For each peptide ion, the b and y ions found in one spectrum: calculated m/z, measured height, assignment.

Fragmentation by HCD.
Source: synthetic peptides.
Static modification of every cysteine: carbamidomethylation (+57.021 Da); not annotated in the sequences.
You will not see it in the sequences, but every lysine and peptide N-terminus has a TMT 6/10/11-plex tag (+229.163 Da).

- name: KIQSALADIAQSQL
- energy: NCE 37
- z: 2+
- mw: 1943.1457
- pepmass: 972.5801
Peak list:
132.1019 -> 1 y1+
260.1605 -> 4 y2+
347.1925 -> 3 y3+
585.8842 -> 11 b7++
587.4281 -> 9 b1+
643.3976 -> 100 b8++
699.9397 -> 11 b9++
700.5121 -> 2 b2+
735.4583 -> 8 b10++
799.4875 -> 2 b11++
828.5707 -> 3 b3+
915.6028 -> 3 b4+
986.6399 -> 5 b5+
1099.7240 -> 4 b6+
1170.7611 -> 2 b7+
1285.7880 -> 10 b8+
1398.8721 -> 1 b9+

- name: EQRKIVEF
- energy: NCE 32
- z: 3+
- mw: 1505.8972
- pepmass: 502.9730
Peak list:
166.0863 -> 32 y1+
322.1899 -> 15 b3++
359.2128 -> 85 b1+
487.2714 -> 10 b2+
574.8531 -> 100 y7++
671.4164 -> 7 b7++
864.5392 -> 9 y5+

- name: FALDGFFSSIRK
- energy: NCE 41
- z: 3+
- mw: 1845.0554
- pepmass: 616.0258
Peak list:
266.6920 -> 2 y2++
323.2341 -> 5 y3++
366.7501 -> 5 y4++
376.2757 -> 49 y1+
377.2386 -> 40 b1+
410.2661 -> 4 y5++
448.2757 -> 43 b2+
483.8003 -> 5 y6++
532.3768 -> 3 y2+
557.3345 -> 3 y7++
561.3598 -> 24 b3+
585.8453 -> 100 y8++
643.3588 -> 10 y9++
676.3867 -> 60 b4+
699.9008 -> 12 y10++
732.4929 -> 3 y4+
733.4082 -> 65 b5+
735.4193 -> 29 y11++
819.5250 -> 9 y5+
880.4766 -> 36 b6+
966.5934 -> 9 y6+
1027.5450 -> 6 b7+
1114.5770 -> 4 b8+
1170.6832 -> 13 y8+
1201.6091 -> 2 b9+
1285.7102 -> 12 y9+
1314.6931 -> 4 b10+
1398.7943 -> 5 y10+
1469.8314 -> 4 y11+

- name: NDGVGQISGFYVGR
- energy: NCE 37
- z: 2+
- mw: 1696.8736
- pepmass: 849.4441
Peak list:
175.1190 -> 55 y1+
232.1404 -> 16 y2+
331.2088 -> 12 y3+
344.2131 -> 32 b1+
459.2401 -> 87 b2+
494.2722 -> 12 y4+
516.2615 -> 44 b3+
615.3300 -> 47 b4+
641.3406 -> 8 y5+
672.3514 -> 23 b5+
698.3621 -> 15 y6+
785.3940 -> 25 y7+
800.4100 -> 73 b6+
898.4781 -> 16 y8+
913.4941 -> 18 b7+
1000.5261 -> 10 b8+
1026.5367 -> 8 y9+
1057.5476 -> 29 b9+
1083.5582 -> 34 y10+
1182.6266 -> 9 y11+
1204.6160 -> 21 b10+
1239.6481 -> 100 y12+
1354.6750 -> 14 y13+
1367.6793 -> 7 b11+
1466.7477 -> 1 b12+
1523.7692 -> 13 b13+